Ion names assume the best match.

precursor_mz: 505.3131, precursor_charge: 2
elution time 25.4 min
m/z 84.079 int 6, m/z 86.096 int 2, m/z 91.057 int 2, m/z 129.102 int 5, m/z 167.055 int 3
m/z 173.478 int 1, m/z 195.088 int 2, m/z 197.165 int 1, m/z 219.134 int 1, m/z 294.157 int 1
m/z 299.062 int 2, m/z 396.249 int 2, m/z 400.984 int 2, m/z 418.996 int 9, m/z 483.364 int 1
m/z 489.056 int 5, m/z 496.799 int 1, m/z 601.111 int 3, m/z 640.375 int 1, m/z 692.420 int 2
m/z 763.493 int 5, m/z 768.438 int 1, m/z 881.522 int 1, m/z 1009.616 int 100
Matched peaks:
- 219.134: y2
- 640.375: y6
- 768.438: y7
- 881.522: y8
- 692.420: b6
- 396.249: b7++
- 496.799: prec-NH3++
- 1009.616: prec
- 86.096: L/I immonium
Ranked matches:
#1 KLQKGHVSL, 0.90
PTMs: none
Calculated mass: 1008.6080 Da
Mass error: +3.6 ppm
Explained intensity: 70%
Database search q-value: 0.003
Protein match: E3 SUMO-protein ligase RanBP2 (RANBP2, P49792)
Protein's organism: Homo sapiens
Measured neutral mass: 1008.612 Da

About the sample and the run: The biological source of the sample is Homo sapiens. Conditions of this sample: run type: fraction series; strain: SK-N-MC expressing HLA-A*02:01; material: cells; health: Ewing sarcoma; treatment: untreated; extract: HLA class I peptides (bb7.2 immunoprecipitation); fraction: 4. The samples were not digested with a protease. Instrument used: Orbitrap Fusion.